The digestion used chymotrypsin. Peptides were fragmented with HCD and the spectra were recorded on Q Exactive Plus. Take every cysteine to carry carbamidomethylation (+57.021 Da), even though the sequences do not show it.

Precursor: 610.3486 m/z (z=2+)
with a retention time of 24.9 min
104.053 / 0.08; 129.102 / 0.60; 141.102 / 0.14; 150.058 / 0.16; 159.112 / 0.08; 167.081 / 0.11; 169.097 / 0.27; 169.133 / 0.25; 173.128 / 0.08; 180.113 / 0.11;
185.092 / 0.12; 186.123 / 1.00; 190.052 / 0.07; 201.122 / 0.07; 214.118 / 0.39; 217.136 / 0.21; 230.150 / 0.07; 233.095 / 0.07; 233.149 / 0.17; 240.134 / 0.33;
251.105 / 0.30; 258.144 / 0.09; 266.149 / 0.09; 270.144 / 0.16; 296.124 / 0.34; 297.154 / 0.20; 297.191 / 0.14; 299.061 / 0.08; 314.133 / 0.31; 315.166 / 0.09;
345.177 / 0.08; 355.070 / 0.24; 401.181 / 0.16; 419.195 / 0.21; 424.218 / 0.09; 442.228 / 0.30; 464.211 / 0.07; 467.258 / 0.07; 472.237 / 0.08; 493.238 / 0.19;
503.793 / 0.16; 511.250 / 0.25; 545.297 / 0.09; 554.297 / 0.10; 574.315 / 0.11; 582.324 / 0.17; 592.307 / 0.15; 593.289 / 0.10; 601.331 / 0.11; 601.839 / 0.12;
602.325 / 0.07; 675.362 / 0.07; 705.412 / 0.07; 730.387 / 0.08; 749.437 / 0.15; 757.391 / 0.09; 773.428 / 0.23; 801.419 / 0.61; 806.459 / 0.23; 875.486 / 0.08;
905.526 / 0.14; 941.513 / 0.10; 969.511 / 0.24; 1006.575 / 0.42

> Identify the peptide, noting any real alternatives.
NVTVTKTDKTL (99%)

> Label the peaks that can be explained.
186.123 a2
214.118 b2
233.149 y2
297.154 b3-H2O
315.166 b3
345.177 internal-KTD
503.793 y9^2
601.839 p-NH3^2
705.412 y6
806.459 y7
905.526 y8
1006.575 y9